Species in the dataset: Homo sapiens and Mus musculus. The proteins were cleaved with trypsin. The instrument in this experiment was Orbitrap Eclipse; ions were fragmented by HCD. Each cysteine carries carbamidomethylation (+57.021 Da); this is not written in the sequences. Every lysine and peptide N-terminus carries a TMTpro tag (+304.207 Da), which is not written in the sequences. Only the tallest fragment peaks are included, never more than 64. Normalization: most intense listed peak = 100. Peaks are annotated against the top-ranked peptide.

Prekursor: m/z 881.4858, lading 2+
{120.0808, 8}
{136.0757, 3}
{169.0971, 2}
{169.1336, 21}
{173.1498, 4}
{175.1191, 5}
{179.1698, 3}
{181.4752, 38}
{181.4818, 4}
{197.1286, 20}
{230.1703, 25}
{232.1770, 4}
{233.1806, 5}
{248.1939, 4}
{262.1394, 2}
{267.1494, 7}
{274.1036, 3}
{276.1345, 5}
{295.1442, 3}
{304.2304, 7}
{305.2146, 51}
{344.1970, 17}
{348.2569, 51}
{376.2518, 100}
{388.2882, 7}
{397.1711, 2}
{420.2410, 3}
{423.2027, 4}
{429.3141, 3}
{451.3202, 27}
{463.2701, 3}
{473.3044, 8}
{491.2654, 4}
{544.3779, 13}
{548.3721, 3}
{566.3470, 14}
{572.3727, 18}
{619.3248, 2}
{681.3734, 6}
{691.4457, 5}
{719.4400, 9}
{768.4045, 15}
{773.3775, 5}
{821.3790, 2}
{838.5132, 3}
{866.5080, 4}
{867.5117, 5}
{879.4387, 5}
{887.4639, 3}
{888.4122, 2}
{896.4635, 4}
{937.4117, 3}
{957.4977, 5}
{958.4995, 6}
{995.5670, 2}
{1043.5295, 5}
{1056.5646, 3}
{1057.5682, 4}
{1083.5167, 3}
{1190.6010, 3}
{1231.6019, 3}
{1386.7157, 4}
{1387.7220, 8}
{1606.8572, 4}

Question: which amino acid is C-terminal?
Lysine [K].

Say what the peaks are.
451.3202 (y1); 566.3470 (y2); 681.3734 (y3); 768.4045 (y4); 896.4635 (y5); 1043.5295 (y6); 1190.6010 (y7); 1386.7157 (y9); 376.2518 (b1); 473.3044 (b2); 572.3727 (b3); 719.4400 (b4); 866.5080 (b5); 879.4387 (y5-NH3); 348.2569 (a1); 544.3779 (a3); 691.4457 (a4); 838.5132 (a5); 169.1336 (int. PV-CO); 197.1286 (int. PV); 267.1494 (int. FF-CO); 276.1345 (int. FQ); 295.1442 (int. FF); 344.1970 (int. PVF); 423.2027 (int. FFQ); 491.2654 (int. PVFF); 619.3248 (int. PVFFQ); 120.0808 (F immonium); 305.2146 (cleaved tag)

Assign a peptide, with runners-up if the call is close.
{"APVFFQSDDK": 0.99}

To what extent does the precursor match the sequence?
The error is -1.4 ppm, given a calculated m/z of 881.4870.

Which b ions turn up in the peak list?
b1, b2, b3, b4 and b5.

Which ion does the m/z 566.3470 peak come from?
The peak at m/z 566.3470 is the ion y2, which here means the last 2 residues (DK), charge 1+.